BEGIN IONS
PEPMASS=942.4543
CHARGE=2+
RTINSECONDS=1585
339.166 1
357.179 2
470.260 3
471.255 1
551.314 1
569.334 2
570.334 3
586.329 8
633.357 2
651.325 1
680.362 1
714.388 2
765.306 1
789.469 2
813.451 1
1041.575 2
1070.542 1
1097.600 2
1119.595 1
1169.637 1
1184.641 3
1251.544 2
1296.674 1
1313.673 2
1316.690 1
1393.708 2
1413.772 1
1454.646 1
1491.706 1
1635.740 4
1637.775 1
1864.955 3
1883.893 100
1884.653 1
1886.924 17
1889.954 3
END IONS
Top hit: TFGSGEADC(cam)GLRPLFEK (prob. 0.90)
Calculated monoisotopic mass: 1882.8883 Da; Share of listed intensity explained: 60%; Bonds covered: 4 of 16; Neutral mass: 1882.894 Da; Residues the ladder does not order: T1-S4, G5-D8, C9-L11, P13-K17
Annotated peaks: y5+ (633.357), b8+ (765.306), y6+ (789.469), y9+ (1119.595), b12+ (1251.544), y13+ (1491.706), precursor+ (1883.893)

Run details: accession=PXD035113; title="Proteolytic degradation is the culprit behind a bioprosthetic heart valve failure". The sample derives from Homo sapiens. The peptides come from proteins digested with trypsin. Instrument = maXis.